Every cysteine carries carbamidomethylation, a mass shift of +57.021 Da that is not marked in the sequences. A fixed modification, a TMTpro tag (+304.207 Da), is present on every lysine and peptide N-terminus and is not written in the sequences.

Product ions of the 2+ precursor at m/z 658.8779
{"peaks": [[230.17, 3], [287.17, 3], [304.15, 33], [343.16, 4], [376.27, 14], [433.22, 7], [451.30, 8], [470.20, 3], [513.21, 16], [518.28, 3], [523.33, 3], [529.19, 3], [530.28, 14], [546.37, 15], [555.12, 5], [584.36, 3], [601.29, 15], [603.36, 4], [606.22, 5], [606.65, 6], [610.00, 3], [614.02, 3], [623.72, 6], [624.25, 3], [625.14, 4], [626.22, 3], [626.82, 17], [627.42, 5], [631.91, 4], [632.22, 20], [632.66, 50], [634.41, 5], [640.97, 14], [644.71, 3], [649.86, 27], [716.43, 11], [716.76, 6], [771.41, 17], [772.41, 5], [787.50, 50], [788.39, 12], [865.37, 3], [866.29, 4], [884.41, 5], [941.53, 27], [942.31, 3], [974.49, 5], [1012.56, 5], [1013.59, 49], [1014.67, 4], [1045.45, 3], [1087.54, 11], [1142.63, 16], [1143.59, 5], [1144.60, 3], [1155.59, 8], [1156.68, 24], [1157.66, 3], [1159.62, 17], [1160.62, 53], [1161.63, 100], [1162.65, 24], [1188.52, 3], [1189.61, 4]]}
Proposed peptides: {"AGLGLAPEER": "99%"}
Molecular formula: C51[13C]7H98N14[15N]2O18
Calculated monoisotopic mass: 1315.7421 Da
Intensity explained: 42%
Observed mass: 1315.741 Da
Stretches of unproven order: G2-L3, P7-E8
Marked peaks: y2-NH3 287.17 | y2 304.15 | b1 376.27 | y4-NH3 513.21 | a3 518.28 | y4 530.28 | b3 546.37 | y5-NH3 584.36 | y5 601.29 | b4 603.36 | precursor-H2O^2 649.86 | b5 716.43 | y7 771.41 | y7+i 772.41 | b6 787.50 | b6+i 788.39 | y9 941.53 | b8 1013.59 | b8+i 1014.67 | b9 1142.63 | b9+i 1143.59

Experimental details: Taxonomy: Streptomyces formicae. Experimental condition: material: whole-cell biomass; medium: SFM agar; time: 5 days growth. Proteins were proteolysed with trypsin. Acquisition: CID on Orbitrap Eclipse. Fragment tolerance: 0.5 m/z.